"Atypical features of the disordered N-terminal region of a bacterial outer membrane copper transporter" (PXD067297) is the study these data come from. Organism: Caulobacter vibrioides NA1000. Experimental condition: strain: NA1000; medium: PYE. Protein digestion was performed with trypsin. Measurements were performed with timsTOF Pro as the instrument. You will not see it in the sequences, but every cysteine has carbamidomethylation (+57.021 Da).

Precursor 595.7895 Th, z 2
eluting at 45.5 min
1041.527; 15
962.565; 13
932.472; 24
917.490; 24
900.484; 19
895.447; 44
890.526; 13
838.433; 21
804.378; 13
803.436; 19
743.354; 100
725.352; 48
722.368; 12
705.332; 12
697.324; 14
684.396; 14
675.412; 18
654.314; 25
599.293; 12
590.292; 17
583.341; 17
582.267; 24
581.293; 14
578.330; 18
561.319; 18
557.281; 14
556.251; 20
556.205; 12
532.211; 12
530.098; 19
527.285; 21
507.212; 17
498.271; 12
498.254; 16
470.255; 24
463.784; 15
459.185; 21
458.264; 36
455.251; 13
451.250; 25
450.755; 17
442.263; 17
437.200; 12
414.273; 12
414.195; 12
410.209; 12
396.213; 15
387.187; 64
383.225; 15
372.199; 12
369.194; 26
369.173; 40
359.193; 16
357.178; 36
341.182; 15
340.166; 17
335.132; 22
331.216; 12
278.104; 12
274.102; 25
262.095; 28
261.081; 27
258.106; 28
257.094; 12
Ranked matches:
* GDTLVDAAIGQM	very strong
Mods: none | Calculated monoisotopic mass: 1189.5649 Da | Error: -0.4 ppm | From protein: ATP synthase subunit b (atpF, Q9AB66) | Species: Caulobacter vibrioides | Observed mass: 1189.564 Da | Stretches of unproven order: G1-T3, G10-Q11
Ion assignments:
ion	m/z
y3	335.132
y6	590.292
y7	705.332
y8	804.378
y9	917.490
b3	274.102
b4	387.187
b8	743.354
b11	1041.527
b4-H2O	369.173
b7-H2O	654.314
b8-H2O	725.352
b9-H2O	838.433
b10-H2O	895.447
a4	359.193
internal DAA	258.106
internal VDAA	357.178